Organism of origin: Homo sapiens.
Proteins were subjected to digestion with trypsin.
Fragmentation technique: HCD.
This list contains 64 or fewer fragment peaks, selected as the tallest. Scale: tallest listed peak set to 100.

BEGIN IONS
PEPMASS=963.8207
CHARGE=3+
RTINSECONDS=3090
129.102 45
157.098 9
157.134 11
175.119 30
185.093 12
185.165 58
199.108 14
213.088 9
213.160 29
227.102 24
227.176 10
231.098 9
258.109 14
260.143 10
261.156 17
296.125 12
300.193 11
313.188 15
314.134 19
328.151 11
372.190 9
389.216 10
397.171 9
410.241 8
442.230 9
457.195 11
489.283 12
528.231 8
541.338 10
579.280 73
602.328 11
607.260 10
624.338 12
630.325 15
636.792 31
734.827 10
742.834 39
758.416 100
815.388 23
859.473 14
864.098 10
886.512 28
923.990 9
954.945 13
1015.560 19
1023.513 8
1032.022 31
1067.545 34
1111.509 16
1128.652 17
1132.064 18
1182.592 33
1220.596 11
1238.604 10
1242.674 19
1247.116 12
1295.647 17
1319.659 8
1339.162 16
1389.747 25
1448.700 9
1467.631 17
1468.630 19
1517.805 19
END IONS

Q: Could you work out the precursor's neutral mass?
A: Neutral mass = 3 × (m/z − 1.00728) = 2888.440 Da.

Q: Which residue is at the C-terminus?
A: K, that is, lysine.

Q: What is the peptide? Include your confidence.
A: LVSPETEASEESLQFNLEKPATGERK, almost certain, 99%

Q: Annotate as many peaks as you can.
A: y7 = 758.42, a2 = 185.17, y1-H2O = 129.10, y19++ = 1067.55, y21++ = 1182.59, y18++ = 1032.02, b2 = 213.16, y8 = 886.51, y12 = 1389.75, int PE = 227.10, y13 = 1517.81, y11 = 1242.67, y9 = 1015.56, int SPE = 314.13, y20++ = 1132.06, y10 = 1128.65, y23++ = 1295.65, y24++ = 1339.16, y15++ = 859.47, int PE-CO = 199.11, y4 = 489.28, int SP = 185.09, int SPE-H2O = 296.13, y22++ = 1247.12, b3 = 300.19, int PETE = 457.20, int PET = 328.15, b23-H2O++ = 1220.60, y22-NH3++ = 1238.60, y23+++ = 864.10, int ET = 231.10, int ET-H2O = 213.09, y16++ = 923.99, int SP-CO = 157.10, y18-NH3++ = 1023.51, int PETEA = 528.23